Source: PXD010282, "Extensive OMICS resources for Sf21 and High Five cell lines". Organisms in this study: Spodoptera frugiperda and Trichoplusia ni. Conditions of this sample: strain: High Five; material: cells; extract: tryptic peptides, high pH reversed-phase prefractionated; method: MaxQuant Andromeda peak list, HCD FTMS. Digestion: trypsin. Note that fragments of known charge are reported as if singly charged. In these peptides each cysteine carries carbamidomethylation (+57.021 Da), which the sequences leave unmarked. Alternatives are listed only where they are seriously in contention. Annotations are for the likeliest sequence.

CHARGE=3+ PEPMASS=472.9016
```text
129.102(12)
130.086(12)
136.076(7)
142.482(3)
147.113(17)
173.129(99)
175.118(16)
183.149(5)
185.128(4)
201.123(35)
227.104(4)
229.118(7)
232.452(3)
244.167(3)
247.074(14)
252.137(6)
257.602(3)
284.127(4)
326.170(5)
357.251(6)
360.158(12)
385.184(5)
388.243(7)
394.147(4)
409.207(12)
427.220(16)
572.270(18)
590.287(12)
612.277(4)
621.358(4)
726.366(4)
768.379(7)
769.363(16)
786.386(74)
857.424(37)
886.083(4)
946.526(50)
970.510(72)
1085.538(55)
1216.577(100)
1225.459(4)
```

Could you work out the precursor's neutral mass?
From (m/z − 1.00728) × 3 we get 1415.683 Da.

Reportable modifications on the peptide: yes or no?
Yes, this peptide carries deamidation on N10.

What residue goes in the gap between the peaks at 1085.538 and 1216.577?
The spacing comes out at 131.039. That corresponds to methionine (M), residue mass 131.040.

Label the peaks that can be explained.
y1 175.118, y3 388.243, y4 2+ 252.137, y7 786.386, y8 857.424, y9 970.510, y10 1085.538, y11 1216.577, b2 201.123, y7-H2O 768.379, y7-NH3 769.363, y7-NH3 2+ 385.184, a2 173.129, internal IA 185.128, internal DI 229.118, internal MD 247.074, internal PAD 284.127, internal LMD 360.158, internal PADN[+0.9840]GR 612.277

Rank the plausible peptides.
SLMDIAPADN[+0.9840]GRR (prob. 98%)

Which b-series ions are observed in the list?
b2.